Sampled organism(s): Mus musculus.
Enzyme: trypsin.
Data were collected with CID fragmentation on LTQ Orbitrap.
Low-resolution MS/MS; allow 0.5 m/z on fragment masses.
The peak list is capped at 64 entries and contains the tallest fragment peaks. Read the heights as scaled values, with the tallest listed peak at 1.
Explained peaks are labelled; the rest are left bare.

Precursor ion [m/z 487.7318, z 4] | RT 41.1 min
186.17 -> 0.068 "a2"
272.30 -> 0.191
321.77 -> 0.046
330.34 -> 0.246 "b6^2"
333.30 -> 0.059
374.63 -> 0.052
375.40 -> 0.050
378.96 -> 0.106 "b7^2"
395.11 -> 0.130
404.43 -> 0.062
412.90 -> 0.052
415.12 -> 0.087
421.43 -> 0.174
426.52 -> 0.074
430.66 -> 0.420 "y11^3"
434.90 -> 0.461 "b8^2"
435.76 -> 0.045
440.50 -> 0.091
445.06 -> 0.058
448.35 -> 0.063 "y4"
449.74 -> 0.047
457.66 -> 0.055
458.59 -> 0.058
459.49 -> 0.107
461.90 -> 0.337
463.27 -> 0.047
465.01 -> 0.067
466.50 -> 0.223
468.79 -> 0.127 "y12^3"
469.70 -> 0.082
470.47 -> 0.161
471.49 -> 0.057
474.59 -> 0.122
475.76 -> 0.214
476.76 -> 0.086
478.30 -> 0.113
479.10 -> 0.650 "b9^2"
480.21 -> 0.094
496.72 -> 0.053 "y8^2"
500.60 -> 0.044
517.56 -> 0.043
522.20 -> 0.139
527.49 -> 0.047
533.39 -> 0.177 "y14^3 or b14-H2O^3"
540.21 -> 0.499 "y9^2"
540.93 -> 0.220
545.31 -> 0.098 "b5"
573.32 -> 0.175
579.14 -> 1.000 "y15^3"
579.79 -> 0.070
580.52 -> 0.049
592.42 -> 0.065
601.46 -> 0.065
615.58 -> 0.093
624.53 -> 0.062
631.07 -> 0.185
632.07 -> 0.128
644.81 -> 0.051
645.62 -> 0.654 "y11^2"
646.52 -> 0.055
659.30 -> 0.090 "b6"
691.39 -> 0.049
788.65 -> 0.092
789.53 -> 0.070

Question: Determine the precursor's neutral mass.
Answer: 1946.898 Da, obtained as 4 × (m/z − 1.00728).

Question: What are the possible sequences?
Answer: NVHGHNPLSLMYHDASR - fairly confident